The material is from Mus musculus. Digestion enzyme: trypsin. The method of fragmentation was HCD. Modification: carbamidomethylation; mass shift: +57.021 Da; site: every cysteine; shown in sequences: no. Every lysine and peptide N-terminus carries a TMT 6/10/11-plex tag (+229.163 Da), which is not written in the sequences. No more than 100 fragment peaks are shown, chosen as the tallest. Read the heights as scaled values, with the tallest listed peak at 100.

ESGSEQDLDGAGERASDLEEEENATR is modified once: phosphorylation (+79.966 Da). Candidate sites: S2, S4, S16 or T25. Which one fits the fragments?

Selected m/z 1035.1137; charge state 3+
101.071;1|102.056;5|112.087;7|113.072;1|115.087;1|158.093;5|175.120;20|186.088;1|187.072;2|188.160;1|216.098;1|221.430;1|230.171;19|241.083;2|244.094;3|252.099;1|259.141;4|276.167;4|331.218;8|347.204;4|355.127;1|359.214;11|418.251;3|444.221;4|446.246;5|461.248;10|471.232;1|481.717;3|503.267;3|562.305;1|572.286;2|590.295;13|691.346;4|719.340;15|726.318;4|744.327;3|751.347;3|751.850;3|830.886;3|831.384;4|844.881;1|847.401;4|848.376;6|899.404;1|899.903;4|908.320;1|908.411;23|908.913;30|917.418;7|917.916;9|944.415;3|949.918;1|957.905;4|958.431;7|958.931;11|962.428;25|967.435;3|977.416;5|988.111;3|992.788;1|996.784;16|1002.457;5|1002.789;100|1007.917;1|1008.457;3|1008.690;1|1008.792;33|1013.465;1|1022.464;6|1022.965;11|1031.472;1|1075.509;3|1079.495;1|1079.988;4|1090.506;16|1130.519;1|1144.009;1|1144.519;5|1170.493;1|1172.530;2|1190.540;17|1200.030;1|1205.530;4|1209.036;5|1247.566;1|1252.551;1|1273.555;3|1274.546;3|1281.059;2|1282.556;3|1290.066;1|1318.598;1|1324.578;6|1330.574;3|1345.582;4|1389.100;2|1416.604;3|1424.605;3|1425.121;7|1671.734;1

ESGSEQDLDGAGERAS(+79.97)DLEEEENATR, with S16 as the site. There is a fit between y4 at 461.248, y7 at 848.376 and y9 at 1090.506 and S16, and none between y4 at 461.248, y7 at 848.376 and y9 at 1090.506 and T25. The modification must be on S16, not on S4, to fit b6 at 847.401, b7 at 962.428 and b9 at 1190.540. Evidence: b2 at 446.246, b7 at 962.428 and b9 at 1190.540. Fits S16. Does not fit S2.

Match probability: 99%
What each peak is: imm Q = 101.071; imm E = 102.056; imm R-NH3 = 112.087; y1-NH3 = 158.093; y1 = 175.120; int. NA = 186.088; int. GE = 187.072; int. QD-CO = 216.098; intact tag = 230.171; int. QD = 244.094; y2-NH3 = 259.141; y2 = 276.167; a1 = 331.218; y3 = 347.204; b1 = 359.214; a2 = 418.251; y4-NH3 = 444.221; b2 = 446.246; y4 = 461.248; b3 = 503.267; a4 = 562.305; b4-H2O = 572.286; b4 = 590.295; a5 = 691.346; b5 = 719.340; y13-H3PO4²⁺ = 751.347; y13-H3PO4²⁺+i = 751.850; b14²⁺ = 830.886; b14²⁺+i = 831.384; b6 = 847.401; y7 = 848.376; y17-H3PO4²⁺ = 908.411; y17-H3PO4²⁺+i = 908.913; b7-H2O = 944.415; b17-H3PO4²⁺ = 958.431; b17-H3PO4²⁺+i = 958.931; b7 = 962.428; y8 = 977.416; precursor-H3PO4³⁺ = 1002.457; y19-H3PO4²⁺ = 1022.464; y19-H3PO4²⁺+i = 1022.965; b8 = 1075.509; b19-H3PO4²⁺ = 1079.495; y20-H3PO4²⁺ = 1079.988; y9 = 1090.506; b20-H3PO4²⁺ = 1144.009; b9-H2O = 1172.530; b9 = 1190.540; y10 = 1205.530; b10 = 1247.566; y11-H3PO4 = 1274.546; b11 = 1318.598; y12-H3PO4 = 1345.582